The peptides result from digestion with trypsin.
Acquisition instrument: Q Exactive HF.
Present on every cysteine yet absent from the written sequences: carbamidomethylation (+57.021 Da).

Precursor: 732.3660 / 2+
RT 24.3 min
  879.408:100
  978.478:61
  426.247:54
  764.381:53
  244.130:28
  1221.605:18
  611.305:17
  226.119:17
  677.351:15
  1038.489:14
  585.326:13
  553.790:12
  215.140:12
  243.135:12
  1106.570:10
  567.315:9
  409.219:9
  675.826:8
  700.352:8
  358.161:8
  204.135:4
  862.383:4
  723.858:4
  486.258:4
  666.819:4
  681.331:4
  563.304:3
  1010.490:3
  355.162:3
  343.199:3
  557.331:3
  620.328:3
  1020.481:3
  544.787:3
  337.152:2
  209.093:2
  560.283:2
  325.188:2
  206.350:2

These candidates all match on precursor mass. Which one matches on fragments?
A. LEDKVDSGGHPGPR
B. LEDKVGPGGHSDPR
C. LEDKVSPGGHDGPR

A

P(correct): 0.99
Assigned peaks: 879.41 y9, 978.48 y10, 426.25 y4, 764.38 y8, 244.13 internal-DK, 1221.61 y12, 611.31 y12^2, 677.35 y7, 1038.49 b10, 585.33 b5, 553.79 y11^2, 215.14 a2, 243.14 b2, 1106.57 y11, 567.32 b5-18, 409.22 y4-17, 675.83 y13^2, 700.35 b6, 358.16 b3, 862.38 y9-17, 723.86 precursor-17^2, 486.26 b4, 666.82 y13-18^2, 563.30 y5, 1010.49 a10, 343.20 internal-DKV, 557.33 a5, 620.33 y6, 1020.48 b10-18, 544.79 y11-18^2